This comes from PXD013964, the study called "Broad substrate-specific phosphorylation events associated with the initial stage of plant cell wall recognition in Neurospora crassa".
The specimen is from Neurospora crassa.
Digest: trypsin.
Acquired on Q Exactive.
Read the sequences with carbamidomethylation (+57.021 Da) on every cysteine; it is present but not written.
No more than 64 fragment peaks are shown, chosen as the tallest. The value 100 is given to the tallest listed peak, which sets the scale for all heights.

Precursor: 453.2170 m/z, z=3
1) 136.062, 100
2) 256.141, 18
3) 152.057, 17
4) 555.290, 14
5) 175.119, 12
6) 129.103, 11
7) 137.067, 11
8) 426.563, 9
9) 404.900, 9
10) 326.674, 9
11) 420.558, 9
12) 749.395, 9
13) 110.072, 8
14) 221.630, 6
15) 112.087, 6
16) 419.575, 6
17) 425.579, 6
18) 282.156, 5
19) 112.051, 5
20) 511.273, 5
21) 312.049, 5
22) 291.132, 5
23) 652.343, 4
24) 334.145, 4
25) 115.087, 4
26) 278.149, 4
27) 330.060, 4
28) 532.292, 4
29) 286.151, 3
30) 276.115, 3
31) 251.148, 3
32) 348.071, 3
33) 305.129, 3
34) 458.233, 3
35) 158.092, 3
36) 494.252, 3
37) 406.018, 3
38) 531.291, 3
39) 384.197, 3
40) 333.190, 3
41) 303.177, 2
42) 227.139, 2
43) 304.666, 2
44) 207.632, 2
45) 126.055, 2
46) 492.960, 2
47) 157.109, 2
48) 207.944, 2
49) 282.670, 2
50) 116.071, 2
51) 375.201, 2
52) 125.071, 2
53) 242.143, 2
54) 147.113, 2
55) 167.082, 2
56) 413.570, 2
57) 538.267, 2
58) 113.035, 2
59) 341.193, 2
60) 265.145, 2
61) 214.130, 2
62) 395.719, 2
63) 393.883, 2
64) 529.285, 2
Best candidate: RERS[Phospho]PPPGPER
Assignment confidence: confident, 99%
Elemental formula: C53H89N20O20P | Matched intensity: 30% | Protein match: CwfJ domain-containing protein (NCU02495, Q7SG69) | Protein's organism: Neurospora crassa | Precursor neutral mass: 1356.629 Da | Stretches of unproven order: R1-E2, G8-E10
Annotation: 175.119 y1+ +R, 458.233 y4+ +GPE, 555.290 y5+ +P, 278.149 y5++, 652.343 y6+ +P, 326.674 y6++, 749.395 y7+ +P, 375.201 y7++, 286.151 b2+ +RE, 221.630 b3++ +R, 305.129 b4++ +S[Phospho], 157.109 y1-H2O+, 158.092 y1-NH3+, 538.267 y5-NH3+, 511.273 b4-H3PO4+, 256.141 b4-H3PO4++, 304.666 b5-H3PO4++, 420.558 prec-H3PO4+++, 112.087 immonium R-NH3